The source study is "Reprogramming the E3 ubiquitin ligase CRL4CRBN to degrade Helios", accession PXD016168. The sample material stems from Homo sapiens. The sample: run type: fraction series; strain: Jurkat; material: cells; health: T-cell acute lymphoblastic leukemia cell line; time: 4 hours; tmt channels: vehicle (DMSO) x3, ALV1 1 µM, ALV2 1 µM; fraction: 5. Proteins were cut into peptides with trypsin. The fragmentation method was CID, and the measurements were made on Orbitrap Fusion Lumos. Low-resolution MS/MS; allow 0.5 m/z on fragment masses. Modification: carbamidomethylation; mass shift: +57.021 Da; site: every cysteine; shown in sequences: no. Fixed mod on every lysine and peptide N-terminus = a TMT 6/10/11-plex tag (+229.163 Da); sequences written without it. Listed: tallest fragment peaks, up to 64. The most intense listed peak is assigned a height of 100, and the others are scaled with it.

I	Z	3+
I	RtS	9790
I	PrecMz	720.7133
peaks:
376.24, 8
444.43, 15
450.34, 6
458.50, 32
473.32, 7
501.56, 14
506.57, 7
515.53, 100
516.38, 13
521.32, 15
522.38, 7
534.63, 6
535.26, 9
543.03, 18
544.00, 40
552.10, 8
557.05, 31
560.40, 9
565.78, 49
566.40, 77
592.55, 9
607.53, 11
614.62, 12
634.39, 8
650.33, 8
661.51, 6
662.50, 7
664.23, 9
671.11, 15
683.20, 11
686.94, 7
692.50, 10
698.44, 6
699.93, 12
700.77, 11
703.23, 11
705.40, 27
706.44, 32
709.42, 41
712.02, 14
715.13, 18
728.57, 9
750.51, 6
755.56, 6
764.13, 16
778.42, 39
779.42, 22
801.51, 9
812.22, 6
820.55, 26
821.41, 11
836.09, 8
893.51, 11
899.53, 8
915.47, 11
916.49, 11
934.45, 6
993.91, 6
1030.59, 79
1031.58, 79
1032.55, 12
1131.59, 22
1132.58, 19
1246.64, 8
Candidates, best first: {"LCFQHNTPLDAIAQFR": "confident, 99%"}
Formula: C94[13C]4H151N26[15N]O26S | Precursor mass error: +1.5 ppm | Intensity explained: 50% | Bond coverage: 10 of 15 | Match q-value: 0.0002 | Organism: Homo sapiens | Order taken from the database: L1-F3, P8-L9, Q14-R16
Peaks accounted for: y3 (450.34), b5++ (458.50), b6++ or y9++ (515.53), y4 (521.32), y4 M+1 (522.38), b7++ (565.78), y10++ (566.40), b8++ or y11-H2O++ (614.62), y5 (634.39), b3 (650.33), b9++ (671.11), y6 (705.40), b10++ (728.57), a4 (750.51), b11++ (764.13), b4 (778.42), b4 M+1 (779.42), b5 (915.47), y8-NH3 (916.49), y9 (1030.59), y10 (1131.59), y10 M+1 (1132.58)